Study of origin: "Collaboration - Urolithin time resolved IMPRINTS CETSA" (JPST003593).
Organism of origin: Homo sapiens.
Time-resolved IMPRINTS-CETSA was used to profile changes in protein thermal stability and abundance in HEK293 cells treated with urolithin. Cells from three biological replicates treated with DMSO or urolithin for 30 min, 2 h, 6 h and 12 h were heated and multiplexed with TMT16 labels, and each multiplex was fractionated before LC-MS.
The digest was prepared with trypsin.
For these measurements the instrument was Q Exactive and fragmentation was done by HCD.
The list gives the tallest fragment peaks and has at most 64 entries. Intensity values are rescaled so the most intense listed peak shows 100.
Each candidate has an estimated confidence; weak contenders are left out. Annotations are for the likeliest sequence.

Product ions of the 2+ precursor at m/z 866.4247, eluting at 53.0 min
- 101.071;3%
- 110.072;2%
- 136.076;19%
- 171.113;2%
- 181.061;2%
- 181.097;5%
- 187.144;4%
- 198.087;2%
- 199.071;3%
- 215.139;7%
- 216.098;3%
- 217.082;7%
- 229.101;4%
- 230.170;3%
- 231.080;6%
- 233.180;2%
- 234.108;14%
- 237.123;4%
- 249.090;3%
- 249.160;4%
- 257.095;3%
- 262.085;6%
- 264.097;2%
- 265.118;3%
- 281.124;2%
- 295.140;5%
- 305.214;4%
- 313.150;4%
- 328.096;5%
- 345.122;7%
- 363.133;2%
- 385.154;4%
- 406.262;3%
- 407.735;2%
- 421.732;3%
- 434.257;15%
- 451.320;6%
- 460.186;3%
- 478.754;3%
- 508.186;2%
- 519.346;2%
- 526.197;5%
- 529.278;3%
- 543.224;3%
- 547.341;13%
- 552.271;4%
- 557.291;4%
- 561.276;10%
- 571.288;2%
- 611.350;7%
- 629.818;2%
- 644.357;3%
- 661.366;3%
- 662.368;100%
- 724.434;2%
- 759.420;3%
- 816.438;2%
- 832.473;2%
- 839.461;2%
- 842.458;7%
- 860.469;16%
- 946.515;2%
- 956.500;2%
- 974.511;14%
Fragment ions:
234.108,y2+ +TN
434.257,b1+ +(tmtpro)-E
547.341,b2+ +L
662.368,b3+ +D
759.420,b4+ +P
860.469,b5+ +T
974.511,b6+ +N
216.098,y2-H2O+
217.082,y2-NH3+
644.357,b3-H2O+
842.458,b5-H2O+
956.500,b6-H2O+
406.262,a1+
519.346,a2+
832.473,a5+
946.515,a6+
187.144,internal IT-CO
215.139,internal IT
231.080,internal M(ox)T-H2O
237.123,internal TY-CO
249.090,internal M(ox)T
262.085,internal NM(ox)
265.118,internal TY
295.140,internal PTN-H2O
313.150,internal PTN
345.122,internal TNM(ox)-H2O
363.133,internal TNM(ox)
460.186,internal PTNM(ox)
526.197,internal NM(ox)TY
136.076,immonium Y
305.214,intact tag
Peptide call: (tmtpro)-ELDPTNM(ox)TYITN (prob. 99%)
Modifications: a TMTpro tag on the N-terminus and oxidation on M7
Calculated mass: 1730.8358 Da
Bonds covered: 7 of 11
Organism: Homo sapiens
Residues whose order the peaks leave open: M7-I10, T11-N12